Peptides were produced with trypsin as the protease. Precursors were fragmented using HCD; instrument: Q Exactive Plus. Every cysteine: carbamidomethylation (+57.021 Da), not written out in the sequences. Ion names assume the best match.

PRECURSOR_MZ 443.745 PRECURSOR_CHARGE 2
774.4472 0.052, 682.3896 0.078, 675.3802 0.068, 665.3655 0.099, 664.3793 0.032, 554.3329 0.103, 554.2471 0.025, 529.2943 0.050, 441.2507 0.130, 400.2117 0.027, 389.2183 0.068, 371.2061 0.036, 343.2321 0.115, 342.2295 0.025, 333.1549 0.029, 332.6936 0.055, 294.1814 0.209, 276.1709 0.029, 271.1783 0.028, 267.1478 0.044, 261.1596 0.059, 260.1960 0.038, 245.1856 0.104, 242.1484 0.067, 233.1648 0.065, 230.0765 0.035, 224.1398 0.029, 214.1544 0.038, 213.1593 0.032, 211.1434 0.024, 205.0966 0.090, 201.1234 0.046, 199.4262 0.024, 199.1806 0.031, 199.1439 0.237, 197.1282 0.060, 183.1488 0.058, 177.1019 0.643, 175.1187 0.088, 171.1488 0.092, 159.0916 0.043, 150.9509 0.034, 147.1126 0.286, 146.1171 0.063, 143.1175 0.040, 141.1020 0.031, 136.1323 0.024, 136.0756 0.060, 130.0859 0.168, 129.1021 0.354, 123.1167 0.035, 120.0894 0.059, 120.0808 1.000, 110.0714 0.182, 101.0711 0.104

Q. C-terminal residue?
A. Lysine (K)

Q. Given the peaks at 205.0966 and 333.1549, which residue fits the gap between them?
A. With a residue mass of 128.0586, glutamine (Q) matches the gap of 128.0583.

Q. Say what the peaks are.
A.
147.1126,y1
294.1814,y2
441.2507,y3
554.3329,y4
682.3896,y5
205.0966,b2
333.1549,b3
129.1021,y1-H2O
130.0859,y1-NH3
276.1709,y2-H2O
665.3655,y5-NH3
177.1019,a2
214.1544,int(QL-CO)
233.1648,int(LF-CO)
242.1484,int(QL)
261.1596,int(LF)
389.2183,int(FQL)
101.0711,immonium Q
120.0808,immonium F

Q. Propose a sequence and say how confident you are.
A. GFQLFFK
Estimated confidence: confident, 99%
Not ruled out: none in contention

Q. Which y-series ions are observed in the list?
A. y1, y2, y3, y4 and y5.

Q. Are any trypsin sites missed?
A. Zero missed sites.

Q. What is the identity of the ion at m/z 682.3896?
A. m/z 682.3896 is identified as y5, representing the last 5 residues (QLFFK), charge 1+.